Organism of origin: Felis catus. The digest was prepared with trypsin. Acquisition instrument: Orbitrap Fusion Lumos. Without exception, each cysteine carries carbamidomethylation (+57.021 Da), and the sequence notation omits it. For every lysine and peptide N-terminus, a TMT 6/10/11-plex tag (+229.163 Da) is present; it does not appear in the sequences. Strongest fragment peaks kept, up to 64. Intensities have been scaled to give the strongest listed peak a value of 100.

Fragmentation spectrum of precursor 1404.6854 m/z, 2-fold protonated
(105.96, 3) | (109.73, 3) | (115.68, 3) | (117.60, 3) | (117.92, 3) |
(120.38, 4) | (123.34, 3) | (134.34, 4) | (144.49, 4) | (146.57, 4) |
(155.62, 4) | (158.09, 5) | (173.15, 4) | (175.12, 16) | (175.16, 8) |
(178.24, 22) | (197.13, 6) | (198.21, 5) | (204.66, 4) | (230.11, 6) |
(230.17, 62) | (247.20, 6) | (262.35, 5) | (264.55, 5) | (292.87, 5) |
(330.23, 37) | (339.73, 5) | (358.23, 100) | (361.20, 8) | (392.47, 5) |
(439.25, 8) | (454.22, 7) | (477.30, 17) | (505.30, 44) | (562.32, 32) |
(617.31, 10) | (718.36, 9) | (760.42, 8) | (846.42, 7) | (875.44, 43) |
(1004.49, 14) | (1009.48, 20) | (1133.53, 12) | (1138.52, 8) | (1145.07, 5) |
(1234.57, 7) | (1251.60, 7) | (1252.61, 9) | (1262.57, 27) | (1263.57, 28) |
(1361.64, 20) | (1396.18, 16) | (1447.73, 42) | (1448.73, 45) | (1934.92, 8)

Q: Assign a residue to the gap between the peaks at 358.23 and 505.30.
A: The step is 147.07; phenylalanine (F) has residue mass 147.07 and matches it.

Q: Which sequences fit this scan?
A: QFGPTDEEEVPVLEYQTQQWR
Assignment confidence: confident, 99%

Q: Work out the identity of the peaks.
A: 158.09: y1-NH3; 175.12: y1; 197.13: internal-VP; 230.11: internal-QT; 230.17: tag ion; 330.23: a1; 358.23: b1; 361.20: y2; 439.25: internal-PVLE; 477.30: a2; 505.30: b2; 562.32: b3; 617.31: y4; 718.36: y5; 760.42: b5; 846.42: y6; 875.44: b6; 1004.49: b7; 1009.48: y7; 1133.53: b8; 1138.52: y8; 1234.57: a9; 1251.60: y9; 1252.61: y9+i; 1262.57: b9; 1263.57: b9+i; 1361.64: b10; 1396.18: p-NH3²⁺; 1447.73: y11; 1448.73: y11+i

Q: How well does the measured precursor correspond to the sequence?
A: Calculated m/z: 1404.6875; error: -1.5 ppm.